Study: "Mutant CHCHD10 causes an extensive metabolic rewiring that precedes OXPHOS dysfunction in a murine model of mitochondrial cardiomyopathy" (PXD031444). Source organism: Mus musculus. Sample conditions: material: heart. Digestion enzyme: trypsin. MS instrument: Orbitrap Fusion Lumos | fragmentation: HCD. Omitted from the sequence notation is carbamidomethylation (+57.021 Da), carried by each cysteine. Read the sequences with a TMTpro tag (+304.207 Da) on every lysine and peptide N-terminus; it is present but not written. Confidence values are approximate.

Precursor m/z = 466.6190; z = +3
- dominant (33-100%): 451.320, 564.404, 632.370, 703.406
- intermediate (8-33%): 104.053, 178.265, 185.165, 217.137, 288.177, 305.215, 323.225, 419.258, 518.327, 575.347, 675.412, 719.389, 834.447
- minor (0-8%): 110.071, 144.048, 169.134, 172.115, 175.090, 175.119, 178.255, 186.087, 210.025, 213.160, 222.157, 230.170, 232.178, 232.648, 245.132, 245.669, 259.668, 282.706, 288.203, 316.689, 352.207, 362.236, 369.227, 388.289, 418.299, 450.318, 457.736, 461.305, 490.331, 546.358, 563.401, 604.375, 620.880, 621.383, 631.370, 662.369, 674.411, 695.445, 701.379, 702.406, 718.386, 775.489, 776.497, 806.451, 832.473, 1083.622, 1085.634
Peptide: GGVGGAMLK (prob. 99%)
Mods: only the fixed ones | Explained intensity: 72% | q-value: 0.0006 | Stretches of unproven order: none
Ions assigned: 104.05 imm M, 186.09 int(GGA), 217.14 int(ML-CO), 245.13 int(ML), 282.71 y2++, 305.22 tag ion, 362.24 b1+, 419.26 b2+, 451.32 y1+, 490.33 a3+, 518.33 b3+, 564.40 y2+, 575.35 b4+, 604.38 a5+, 632.37 b5+, 675.41 a6+, 695.45 y3+, 703.41 b6+, 806.45 a7+, 834.45 b7+